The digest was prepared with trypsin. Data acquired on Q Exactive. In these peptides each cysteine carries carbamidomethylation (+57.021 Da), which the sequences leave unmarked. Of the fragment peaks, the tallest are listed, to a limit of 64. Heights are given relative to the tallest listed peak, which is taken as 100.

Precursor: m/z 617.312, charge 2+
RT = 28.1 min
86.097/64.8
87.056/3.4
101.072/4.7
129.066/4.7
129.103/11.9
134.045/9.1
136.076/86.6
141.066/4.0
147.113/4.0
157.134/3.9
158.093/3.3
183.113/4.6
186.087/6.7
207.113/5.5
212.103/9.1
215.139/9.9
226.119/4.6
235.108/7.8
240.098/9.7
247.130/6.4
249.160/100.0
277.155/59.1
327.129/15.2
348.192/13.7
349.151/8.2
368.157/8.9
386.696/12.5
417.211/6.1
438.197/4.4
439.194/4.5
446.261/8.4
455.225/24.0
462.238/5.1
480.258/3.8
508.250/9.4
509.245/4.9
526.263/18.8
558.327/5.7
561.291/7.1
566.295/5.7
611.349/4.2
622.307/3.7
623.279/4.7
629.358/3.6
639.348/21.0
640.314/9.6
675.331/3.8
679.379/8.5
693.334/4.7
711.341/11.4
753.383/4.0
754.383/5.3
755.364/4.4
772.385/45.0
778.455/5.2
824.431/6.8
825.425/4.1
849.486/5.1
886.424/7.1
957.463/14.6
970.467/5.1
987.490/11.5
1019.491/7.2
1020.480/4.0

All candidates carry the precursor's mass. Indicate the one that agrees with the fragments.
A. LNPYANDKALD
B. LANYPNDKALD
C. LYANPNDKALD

C = LYANPNDKALD.

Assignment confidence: confident
Peak identities:
m/z 249.160: a2
m/z 136.076: Imm-Y
m/z 86.097: Imm-L/I
m/z 277.155: b2
m/z 772.385: y7
m/z 455.225: int(PNDK)
m/z 639.348: int(PNDKAL)
m/z 526.263: int(PNDKA)
m/z 327.129: int(PND)
m/z 957.463: y9
m/z 348.192: b3
m/z 386.696: y7++
m/z 987.490: b9
m/z 134.045: y1
m/z 212.103: int(NP)
m/z 446.261: y4
m/z 349.151: int(YAN)
m/z 235.108: int(YA)
m/z 886.424: y8
m/z 561.291: y5
m/z 186.087: int(AN)
m/z 247.130: y2
m/z 207.113: int(YA-CO)
m/z 970.467: b9-NH3
m/z 462.238: b4
m/z 755.364: y7-NH3
m/z 675.331: y6
m/z 87.056: Imm-N
m/z 158.093: int(AN-CO)